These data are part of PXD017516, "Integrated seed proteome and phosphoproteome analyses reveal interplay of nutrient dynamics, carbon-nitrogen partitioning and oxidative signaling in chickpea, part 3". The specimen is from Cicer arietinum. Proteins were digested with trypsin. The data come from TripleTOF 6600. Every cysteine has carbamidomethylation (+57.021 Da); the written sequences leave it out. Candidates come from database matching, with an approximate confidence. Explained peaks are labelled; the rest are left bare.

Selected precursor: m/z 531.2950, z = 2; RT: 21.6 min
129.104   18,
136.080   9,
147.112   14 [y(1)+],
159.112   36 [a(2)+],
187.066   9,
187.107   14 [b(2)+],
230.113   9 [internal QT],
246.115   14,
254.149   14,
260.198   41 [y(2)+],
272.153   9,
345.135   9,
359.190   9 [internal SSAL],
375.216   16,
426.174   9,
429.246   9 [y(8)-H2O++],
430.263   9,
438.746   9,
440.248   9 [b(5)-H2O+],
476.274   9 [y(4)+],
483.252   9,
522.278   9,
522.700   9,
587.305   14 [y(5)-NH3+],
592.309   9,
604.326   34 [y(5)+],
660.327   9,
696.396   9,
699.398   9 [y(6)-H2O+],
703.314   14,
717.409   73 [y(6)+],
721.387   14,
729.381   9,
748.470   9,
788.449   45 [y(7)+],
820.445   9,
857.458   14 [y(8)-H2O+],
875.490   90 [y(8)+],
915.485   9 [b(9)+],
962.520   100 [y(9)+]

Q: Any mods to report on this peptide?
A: No modification to report.

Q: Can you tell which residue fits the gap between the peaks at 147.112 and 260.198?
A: Gap 113.086: leucine or isoleucine (L/I), residue mass 113.084.

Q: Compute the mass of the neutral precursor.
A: Take the m/z, subtract 1.00728, multiply what remains by 2, and you get 1060.575 Da.

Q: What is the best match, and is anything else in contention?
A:
1) VSSALQTDLK, near certain